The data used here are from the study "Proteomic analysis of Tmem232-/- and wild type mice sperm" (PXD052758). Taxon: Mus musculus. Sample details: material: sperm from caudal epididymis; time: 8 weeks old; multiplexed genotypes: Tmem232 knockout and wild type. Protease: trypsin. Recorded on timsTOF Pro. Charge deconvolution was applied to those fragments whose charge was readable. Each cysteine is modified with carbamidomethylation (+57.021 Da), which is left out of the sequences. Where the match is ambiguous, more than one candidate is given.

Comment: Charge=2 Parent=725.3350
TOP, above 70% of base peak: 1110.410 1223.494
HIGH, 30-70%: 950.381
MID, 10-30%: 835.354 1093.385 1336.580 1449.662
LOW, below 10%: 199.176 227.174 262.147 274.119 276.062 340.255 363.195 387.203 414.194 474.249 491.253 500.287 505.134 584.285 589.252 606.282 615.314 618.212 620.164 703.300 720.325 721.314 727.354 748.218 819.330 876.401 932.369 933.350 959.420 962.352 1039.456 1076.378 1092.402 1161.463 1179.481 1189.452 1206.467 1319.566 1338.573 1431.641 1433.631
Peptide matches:
1) ILICDN[Deamidated]NDQTSR, 70%
2) ILICDNN[Deamidated]DQTSR, 25%
The site of the modification is ambiguous.
Observed mass: 1448.655 Da
Annotated peaks (top candidate): 227.17 b2, 262.15 y2, 274.12 IC internal, 276.06 CD internal, 340.26 b3, 363.20 y3, 387.20 LIC internal, 491.25 y4, 500.29 b4, 505.13 CDN[Deamidated]N internal, 589.25 y5-NH3, 606.28 y5, 615.31 b5, 703.30 y6-NH3, 720.33 y6, 835.35 y7, 932.37 y8-H2O, 933.35 y8-NH3, 950.38 y8, 959.42 b8, 1092.40 y9-H2O, 1093.39 y9-NH3, 1110.41 y9, 1206.47 y10-NH3, 1223.49 y10, 1319.57 y11-NH3, 1336.58 y11, 1449.66 p